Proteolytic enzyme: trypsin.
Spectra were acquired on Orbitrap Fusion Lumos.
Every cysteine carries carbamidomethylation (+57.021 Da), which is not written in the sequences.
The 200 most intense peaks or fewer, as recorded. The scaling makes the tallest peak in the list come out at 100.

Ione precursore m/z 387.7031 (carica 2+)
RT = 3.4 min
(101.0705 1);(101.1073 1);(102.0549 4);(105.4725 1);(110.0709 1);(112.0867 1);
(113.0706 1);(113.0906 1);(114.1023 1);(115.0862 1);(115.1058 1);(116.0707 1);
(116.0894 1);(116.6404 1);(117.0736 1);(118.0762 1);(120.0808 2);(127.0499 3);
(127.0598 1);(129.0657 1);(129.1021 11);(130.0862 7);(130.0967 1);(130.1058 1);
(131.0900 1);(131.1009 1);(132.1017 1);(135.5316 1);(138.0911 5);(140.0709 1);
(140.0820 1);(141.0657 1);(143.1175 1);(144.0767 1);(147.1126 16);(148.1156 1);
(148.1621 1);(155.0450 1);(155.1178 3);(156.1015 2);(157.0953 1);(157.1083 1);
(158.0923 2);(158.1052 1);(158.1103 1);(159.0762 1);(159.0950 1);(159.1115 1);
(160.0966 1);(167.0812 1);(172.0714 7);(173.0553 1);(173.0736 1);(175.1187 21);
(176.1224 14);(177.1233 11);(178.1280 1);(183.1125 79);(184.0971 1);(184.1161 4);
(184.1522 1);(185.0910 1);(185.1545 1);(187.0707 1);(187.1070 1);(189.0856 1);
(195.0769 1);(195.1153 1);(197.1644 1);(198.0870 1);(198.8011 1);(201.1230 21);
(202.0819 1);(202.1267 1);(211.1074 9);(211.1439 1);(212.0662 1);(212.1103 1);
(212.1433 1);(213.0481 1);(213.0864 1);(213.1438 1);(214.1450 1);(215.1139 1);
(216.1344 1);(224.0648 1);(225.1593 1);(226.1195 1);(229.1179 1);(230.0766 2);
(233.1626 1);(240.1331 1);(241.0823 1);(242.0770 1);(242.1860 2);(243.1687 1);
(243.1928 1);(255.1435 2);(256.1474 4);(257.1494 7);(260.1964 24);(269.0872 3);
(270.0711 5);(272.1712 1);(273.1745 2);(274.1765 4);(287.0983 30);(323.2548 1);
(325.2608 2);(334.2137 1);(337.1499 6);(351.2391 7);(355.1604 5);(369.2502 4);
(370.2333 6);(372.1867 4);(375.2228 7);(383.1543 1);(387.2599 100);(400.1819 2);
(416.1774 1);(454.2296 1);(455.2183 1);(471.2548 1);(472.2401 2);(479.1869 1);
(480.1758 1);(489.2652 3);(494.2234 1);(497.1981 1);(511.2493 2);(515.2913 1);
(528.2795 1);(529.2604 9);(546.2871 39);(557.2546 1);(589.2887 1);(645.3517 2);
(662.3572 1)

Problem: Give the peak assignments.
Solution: {"546.2871": "y5", "287.0983": "internal GND", "260.1964": "y2", "201.1230": "a2", "147.1126": "y1", "129.1021": "y1-H2O", "529.2604": "y5-NH3", "211.1074": "b2-H2O", "130.0862": "y1-NH3", "375.2228": "y3", "102.0549": "a1", "372.1867": "a4", "489.2652": "y4", "242.1860": "y2-H2O", "645.3517": "y6", "400.1819": "b4", "472.2401": "y4-NH3", "497.1981": "b5-H2O", "229.1179": "b2", "383.1543": "b4-NH3", "202.1267": "a2 isotope", "528.2795": "y5-H2O", "243.1687": "y2-NH3", "212.1103": "b2-H2O isotope", "148.1156": "y1 isotope", "471.2548": "y4-H2O", "101.1073": "immonium K", "130.1058": "y1-H2O isotope", "131.0900": "y1-NH3 isotope"}

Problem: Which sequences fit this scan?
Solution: EVGNDLK
Chance of being right: 99%

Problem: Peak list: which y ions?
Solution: y1, y2, y3, y4, y5 and y6.

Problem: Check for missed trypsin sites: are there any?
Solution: No missed cleavages.